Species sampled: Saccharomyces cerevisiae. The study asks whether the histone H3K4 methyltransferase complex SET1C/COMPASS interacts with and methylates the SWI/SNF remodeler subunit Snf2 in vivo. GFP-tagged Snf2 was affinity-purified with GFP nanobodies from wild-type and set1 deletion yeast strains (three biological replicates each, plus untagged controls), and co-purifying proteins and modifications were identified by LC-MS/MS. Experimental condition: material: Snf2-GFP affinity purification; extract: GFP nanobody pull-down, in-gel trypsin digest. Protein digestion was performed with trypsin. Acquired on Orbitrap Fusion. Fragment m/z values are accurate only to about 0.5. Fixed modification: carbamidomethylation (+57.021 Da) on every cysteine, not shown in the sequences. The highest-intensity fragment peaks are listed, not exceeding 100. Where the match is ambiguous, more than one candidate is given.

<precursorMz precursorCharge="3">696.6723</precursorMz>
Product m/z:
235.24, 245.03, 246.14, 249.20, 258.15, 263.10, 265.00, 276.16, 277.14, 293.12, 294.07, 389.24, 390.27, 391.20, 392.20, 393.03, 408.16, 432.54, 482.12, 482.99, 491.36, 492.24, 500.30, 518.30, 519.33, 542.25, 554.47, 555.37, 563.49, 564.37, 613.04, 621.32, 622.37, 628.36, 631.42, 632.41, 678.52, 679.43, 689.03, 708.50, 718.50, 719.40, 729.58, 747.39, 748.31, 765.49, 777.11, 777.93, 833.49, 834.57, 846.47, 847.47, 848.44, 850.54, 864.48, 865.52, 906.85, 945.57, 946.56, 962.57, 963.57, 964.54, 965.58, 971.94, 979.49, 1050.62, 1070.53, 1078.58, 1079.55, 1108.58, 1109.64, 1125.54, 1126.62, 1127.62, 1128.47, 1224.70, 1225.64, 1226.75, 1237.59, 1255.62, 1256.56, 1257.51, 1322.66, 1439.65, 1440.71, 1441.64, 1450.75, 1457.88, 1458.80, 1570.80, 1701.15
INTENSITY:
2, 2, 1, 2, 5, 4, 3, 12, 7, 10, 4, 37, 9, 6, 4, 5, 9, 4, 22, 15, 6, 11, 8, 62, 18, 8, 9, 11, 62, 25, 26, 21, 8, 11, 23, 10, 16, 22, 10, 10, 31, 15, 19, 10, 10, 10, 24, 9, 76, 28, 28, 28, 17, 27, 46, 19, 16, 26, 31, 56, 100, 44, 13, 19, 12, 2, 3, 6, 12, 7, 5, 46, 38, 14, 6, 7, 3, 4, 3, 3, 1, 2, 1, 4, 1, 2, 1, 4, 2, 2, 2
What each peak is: 249.20 -> a2+ | 258.15 -> y2-H2O+ | 276.16 -> y2+ | 389.24 -> y3+ | 390.27 -> y3+ iso1 | 482.12 -> b9++ or y8++ | 492.24 -> b4+ | 500.30 -> y4-H2O+ | 518.30 -> y4+ | 519.33 -> y4+ iso1 | 554.47 -> y9-H2O++ | 563.49 -> y9++ | 613.04 -> y10++ | 621.32 -> b5+ | 622.37 -> b5+ iso1 | 628.36 -> b11++ | 631.42 -> y5+ | 632.41 -> y5+ iso1 | 718.50 -> y6+ | 719.40 -> y6+ iso1 | 729.58 -> b13++ | 747.39 -> b7-H2O+ | 765.49 -> b7+ | 777.11 -> b14-H2O++ | 833.49 -> y7+ | 834.57 -> y7+ iso1 | 846.47 -> b8-H2O+ | 847.47 -> b8-NH3+ | 848.44 -> b8-NH3+ iso1 | 850.54 -> b15++ | 864.48 -> b8+ | 865.52 -> b8+ iso1 | 906.85 -> b16++ or y16++ | 945.57 -> b9-H2O+ or y8-NH3+ | 962.57 -> y8+ | 963.57 -> b9+ | 964.54 -> b9+ iso1 | 971.94 -> b17++ | 1125.54 -> y9+ | 1224.70 -> y10+ | 1225.64 -> y10+ iso1 | 1237.59 -> b11-H2O+ | 1255.62 -> b11+ | 1256.56 -> b11+ iso1 | 1439.65 -> b13-H2O+ | 1457.88 -> b13+ | 1458.80 -> b13+ iso1 | 1570.80 -> b14+
Interpretation: IYNTEGSVVYEDSLELEK (confident)
Modifications: none | Matched intensity: 75% | Species: Saccharomyces cerevisiae | Precursor neutral mass: 2086.995 Da